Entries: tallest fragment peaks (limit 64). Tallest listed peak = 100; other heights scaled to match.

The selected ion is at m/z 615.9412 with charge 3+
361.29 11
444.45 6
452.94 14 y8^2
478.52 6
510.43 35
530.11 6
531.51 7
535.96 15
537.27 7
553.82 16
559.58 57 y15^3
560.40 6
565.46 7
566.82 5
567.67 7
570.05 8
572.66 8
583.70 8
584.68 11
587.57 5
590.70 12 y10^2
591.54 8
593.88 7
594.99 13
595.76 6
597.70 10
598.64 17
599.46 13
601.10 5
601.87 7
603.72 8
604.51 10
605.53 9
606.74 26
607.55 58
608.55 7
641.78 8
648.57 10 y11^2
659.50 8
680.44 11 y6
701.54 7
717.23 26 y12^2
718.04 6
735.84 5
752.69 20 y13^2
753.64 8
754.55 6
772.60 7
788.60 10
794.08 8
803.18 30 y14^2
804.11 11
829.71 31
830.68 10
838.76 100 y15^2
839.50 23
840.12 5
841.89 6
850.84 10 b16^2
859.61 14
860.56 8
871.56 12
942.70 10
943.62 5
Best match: GIATAHDFESHDGMTEK (0.99)
Molecular formula: C77H116N22O29S; Monoisotopic mass: 1844.7999 Da; Backbone bonds with an ion: 9 of 16; Observed mass: 1844.802 Da; Peptide ends: one end was not made by the enzyme; Residues the ladder does not order: G1-I2, F8-E9, S10-H11, D12-E16

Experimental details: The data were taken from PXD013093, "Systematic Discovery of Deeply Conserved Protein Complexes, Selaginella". Origin (species): Selaginella moellendorffii. The sample: run type: fraction series; material: green tissue; extract: native protein extract, size exclusion chromatography; fraction: SEC fraction 06. Digestion protease: trypsin. Measurements were performed with Orbitrap Fusion Lumos as the instrument. The fragment scans are low resolution (about ±0.5 m/z).